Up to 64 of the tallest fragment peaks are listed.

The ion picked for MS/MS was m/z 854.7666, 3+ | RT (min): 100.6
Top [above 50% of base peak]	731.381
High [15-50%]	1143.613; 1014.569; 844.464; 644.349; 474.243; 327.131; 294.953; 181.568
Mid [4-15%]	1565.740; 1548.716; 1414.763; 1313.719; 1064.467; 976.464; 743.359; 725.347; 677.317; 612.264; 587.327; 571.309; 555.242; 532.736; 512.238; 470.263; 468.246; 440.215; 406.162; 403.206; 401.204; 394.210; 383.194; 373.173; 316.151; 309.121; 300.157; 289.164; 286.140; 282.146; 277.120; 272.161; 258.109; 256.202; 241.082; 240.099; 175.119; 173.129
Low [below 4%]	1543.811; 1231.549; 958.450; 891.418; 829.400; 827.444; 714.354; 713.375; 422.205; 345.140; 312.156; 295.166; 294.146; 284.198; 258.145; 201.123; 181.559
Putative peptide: EQSLDGIFEETK[Acetyl]EK[Acetyl]LSGIANNR, probability 90%
Formula: C109H176N30O41
Share of listed intensity explained: 83%
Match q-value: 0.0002
Protein match: V-type proton ATPase subunit E (VMA4, P22203)
Organism: Saccharomyces cerevisiae
Matched peaks: y1 at 175.119, y2 at 289.164, y3 at 403.206, y4 at 474.243, y5 at 587.327, y6 at 644.349, y7 at 731.381, y8 at 844.464, y9 at 1014.569, y10 at 1143.613, y11 at 1313.719, y12 at 1414.763, y13 at 1543.811, b2 at 258.109, b3 at 345.140, b7 at 743.359, b13 at 1548.716, y7-H2O at 713.375, y7-NH3 at 714.354, y8-NH3 at 827.444, b2-H2O at 240.099, b2-NH3 at 241.082, b3-H2O at 327.131, b4-H2O at 440.215, b5-H2O at 555.242, b6-H2O at 612.264, b7-H2O at 725.347, b11-H2O at 1231.549, int. SL-CO at 173.129, int. SL at 201.123, int. K[Acetyl]L-CO at 256.202, int. LSG at 258.145, int. TK[Acetyl] at 272.161, int. FE at 277.120, int. K[Acetyl]E-H2O at 282.146, int. K[Acetyl]L at 284.198, int. LDG at 286.140, int. K[Acetyl]E at 300.157, int. SLD at 316.151, int. SLDG at 373.173, int. ETK[Acetyl]-H2O at 383.194, int. ETK[Acetyl] at 401.204, int. FEE at 406.162, int. K[Acetyl]EK[Acetyl] at 470.263, int. TK[Acetyl]EK[Acetyl] at 571.309

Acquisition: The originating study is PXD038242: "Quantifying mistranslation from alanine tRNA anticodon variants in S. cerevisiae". The sample was sourced from Saccharomyces cerevisiae. Conditions of this sample: material: cells; medium: medium lacking leucine and uracil. Digested with trypsin. The spectra come from Orbitrap Eclipse, and fragmentation was by HCD.